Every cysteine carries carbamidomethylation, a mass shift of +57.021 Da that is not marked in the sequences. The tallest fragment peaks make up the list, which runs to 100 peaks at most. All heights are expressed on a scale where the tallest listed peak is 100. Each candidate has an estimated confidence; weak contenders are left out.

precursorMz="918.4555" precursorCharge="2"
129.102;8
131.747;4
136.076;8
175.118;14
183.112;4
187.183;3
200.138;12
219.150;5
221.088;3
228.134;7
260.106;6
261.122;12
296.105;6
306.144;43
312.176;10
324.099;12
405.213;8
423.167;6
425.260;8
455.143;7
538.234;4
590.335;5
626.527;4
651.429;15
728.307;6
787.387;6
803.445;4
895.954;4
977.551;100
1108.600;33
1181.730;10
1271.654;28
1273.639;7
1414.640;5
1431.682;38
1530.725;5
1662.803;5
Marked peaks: 175.118 -> y1 +R | 312.176 -> y2 +H | 425.260 -> y3 +I | 651.429 -> y5 +LL | 977.551 -> y8 +PND | 1108.600 -> y9 +M | 1271.654 -> y10 +Y | 1431.682 -> y11 +C | 306.144 -> b3 +SAF | 405.213 -> b4 +V | 728.307 -> b6 +CY | 260.106 -> internal-VC | 296.105 -> internal-CY-CO | 324.099 -> internal-CY | 423.167 -> internal-VCY | 455.143 -> internal-CYM | 136.076 -> imm. Y
Top hit: SAFVCYMPNDLLIHR
Match probability: 90%
Modifications: only the fixed ones | Calculated mass: 1834.8858 Da | Precursor error: +5.8 ppm | Explained intensity: 74% | Bond coverage: 9 of 14 | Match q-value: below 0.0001 | Source protein: GTP-binding protein YqeH (BATR1942_11155, A0ABM5LZ54) | Residues: 272-286 | Neutral mass: 1834.896 Da

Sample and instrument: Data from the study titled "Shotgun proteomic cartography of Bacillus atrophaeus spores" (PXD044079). Organism of origin: Bacillus atrophaeus ATCC 9372. Spore proteins briefly migrated on SDS-PAGE, excised as a single band, trypsin digested, and analysed by LC-MS/MS on a Q Exactive HF. Sample conditions: strain: ATCC 9372; material: spores; extract: SDS-PAGE single band, trypsin digest. Protease used: trypsin. The mass spectrometer was Q Exactive HF.